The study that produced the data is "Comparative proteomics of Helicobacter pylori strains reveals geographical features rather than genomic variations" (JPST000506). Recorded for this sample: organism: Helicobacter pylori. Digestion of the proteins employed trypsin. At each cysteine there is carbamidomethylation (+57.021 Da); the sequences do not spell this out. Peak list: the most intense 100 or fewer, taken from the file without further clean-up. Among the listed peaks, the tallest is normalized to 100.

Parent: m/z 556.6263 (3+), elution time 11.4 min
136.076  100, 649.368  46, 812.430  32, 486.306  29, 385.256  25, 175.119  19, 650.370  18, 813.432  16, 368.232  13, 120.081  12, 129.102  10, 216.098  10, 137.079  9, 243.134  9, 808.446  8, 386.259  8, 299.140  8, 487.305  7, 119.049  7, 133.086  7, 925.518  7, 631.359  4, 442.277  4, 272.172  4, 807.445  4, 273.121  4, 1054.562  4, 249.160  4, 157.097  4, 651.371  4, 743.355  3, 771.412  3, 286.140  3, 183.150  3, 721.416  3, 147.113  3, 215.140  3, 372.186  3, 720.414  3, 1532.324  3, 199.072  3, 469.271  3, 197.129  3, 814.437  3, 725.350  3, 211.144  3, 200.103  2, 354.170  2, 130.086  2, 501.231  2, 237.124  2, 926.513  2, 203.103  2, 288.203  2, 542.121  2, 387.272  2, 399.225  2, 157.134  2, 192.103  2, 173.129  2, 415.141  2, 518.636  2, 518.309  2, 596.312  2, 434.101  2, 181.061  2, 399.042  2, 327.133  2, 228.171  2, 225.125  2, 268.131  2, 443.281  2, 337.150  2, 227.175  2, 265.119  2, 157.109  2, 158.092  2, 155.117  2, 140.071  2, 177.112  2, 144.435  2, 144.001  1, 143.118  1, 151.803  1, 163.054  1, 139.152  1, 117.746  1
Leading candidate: SQGVELELYYTPIR
Conf.: 0.99
Alternative assignments: none in contention
Calculated monoisotopic mass: 1666.8566 Da
Error: +0.3 ppm
Bond coverage: 12 of 13
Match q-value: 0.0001
Residues whose order the peaks leave open: S1-Q2
Peak identities:
m/z 136.076: imm Y
m/z 649.368: y5
m/z 812.430: y6
m/z 486.306: y4
m/z 385.256: y3
m/z 175.119: y1
m/z 650.370: y5+i
m/z 813.432: y6+i
m/z 368.232: y3-NH3
m/z 129.102: internal GV-CO
m/z 216.098: b2
m/z 137.079: imm Y+i
m/z 243.134: internal EL
m/z 386.259: y3+i
m/z 299.140: internal YY-CO
m/z 487.305: y4+i
m/z 925.518: y7
m/z 631.359: y5-H2O
m/z 273.121: b3
m/z 1054.562: y8
m/z 157.097: internal GV
m/z 651.371: y5+2i
m/z 743.355: b7
m/z 286.140: internal GVE
m/z 183.150: internal PI-CO
m/z 215.140: internal EL-CO
m/z 372.186: b4
m/z 199.072: b2-NH3
m/z 814.437: y6+2i
m/z 725.350: b7-H2O
m/z 211.144: internal PI
m/z 501.231: b5
m/z 237.124: internal YT-CO
m/z 288.203: y2
m/z 399.225: internal GVEL
m/z 327.133: internal YY
m/z 225.125: internal EL-H2O
m/z 268.131: internal GVE-H2O
m/z 265.119: internal YT
m/z 157.109: y1-H2O
m/z 158.092: y1-NH3